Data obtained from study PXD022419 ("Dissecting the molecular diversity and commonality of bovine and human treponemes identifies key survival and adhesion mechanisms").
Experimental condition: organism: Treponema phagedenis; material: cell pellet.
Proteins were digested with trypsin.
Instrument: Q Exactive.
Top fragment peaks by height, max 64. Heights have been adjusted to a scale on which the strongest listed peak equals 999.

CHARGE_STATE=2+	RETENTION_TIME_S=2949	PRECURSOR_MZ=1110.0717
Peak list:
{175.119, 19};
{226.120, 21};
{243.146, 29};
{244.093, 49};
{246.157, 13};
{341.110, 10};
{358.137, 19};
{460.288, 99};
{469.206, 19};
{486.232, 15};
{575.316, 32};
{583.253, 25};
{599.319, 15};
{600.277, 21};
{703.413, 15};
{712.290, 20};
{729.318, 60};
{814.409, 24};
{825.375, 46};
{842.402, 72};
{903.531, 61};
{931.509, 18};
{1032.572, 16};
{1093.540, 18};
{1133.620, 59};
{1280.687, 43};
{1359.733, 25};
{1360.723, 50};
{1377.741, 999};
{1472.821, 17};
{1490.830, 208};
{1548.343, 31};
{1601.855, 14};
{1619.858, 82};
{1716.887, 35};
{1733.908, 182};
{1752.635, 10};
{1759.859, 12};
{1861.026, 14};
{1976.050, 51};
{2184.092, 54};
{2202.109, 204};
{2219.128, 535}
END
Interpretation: NENKNELPFTESLKDTIAR [high, 99%]
Error: +2.6 ppm
Explained intensity: 89%
From protein: 2,3-bisphosphoglycerate-dependent phosphoglycerate mutase (gpmA, A0A0B7GTS8)
Location: 139-157
Order not shown by the fragments: N1-E2, S12-L13, T16-I17
Matched peaks:
175.119  y1
243.146  int. NK
244.093  b2
246.157  y2
341.110  b3-NH3
358.137  b3
460.288  y4
469.206  b4-NH3
486.232  b4
575.316  y5
583.253  b5-NH3
600.277  b5
703.413  y6
712.290  b6-NH3
729.318  b6
814.409  b14-NH3(2+)
825.375  b7-NH3
842.402  b7
903.531  y8
931.509  y16(2+)
1032.572  y9
1133.620  y10
1280.687  y11
1359.733  y12-H2O
1360.723  y12-NH3
1377.741  y12
1472.821  y13-H2O
1490.830  y13
1601.855  y14-H2O
1619.858  y14
1716.887  y15-NH3
1733.908  y15
1759.859  b15
1976.050  y17
2219.128  parent